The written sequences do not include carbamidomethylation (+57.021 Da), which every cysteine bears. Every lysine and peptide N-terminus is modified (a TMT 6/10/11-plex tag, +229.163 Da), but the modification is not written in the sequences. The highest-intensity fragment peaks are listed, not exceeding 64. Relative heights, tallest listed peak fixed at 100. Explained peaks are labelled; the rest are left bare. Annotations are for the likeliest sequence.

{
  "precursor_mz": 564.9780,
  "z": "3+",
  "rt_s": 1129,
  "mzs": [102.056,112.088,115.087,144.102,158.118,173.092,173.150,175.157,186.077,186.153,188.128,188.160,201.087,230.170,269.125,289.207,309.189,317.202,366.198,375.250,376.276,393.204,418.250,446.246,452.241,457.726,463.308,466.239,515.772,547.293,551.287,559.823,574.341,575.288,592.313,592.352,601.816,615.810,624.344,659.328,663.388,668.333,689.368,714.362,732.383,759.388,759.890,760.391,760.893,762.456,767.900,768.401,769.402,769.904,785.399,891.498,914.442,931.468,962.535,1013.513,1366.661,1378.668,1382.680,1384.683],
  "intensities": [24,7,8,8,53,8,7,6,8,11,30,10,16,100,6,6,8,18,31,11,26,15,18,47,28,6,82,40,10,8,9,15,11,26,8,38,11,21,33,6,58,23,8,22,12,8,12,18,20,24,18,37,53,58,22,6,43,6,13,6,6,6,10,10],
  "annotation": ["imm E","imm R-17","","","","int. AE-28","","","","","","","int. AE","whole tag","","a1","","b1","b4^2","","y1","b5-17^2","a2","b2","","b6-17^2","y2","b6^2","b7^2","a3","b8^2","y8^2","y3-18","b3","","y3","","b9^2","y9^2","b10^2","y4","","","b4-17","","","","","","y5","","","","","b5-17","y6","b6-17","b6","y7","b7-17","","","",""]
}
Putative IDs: {"SEERAEVAESK": "99%"}
Elemental formula: C65[13C]8H123N17[15N]2O26
Mass error: +1.5 ppm
Intensity explained: 62%
Organism: Mus musculus
Precursor neutral mass: 1691.912 Da

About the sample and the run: Origin (species): Mus musculus. Recorded for this sample: strain: C57BL/6 background; material: tibialis anterior muscle; health: mixed: healthy and Duchenne muscular dystrophy models; time: 16 weeks of age; multiplexed genotypes: wild type, mdx, mdx52 (3 mice each); fraction: IEF fraction 47. The digestion used trypsin. The instrument was Q Exactive, and the fragmentation method was HCD.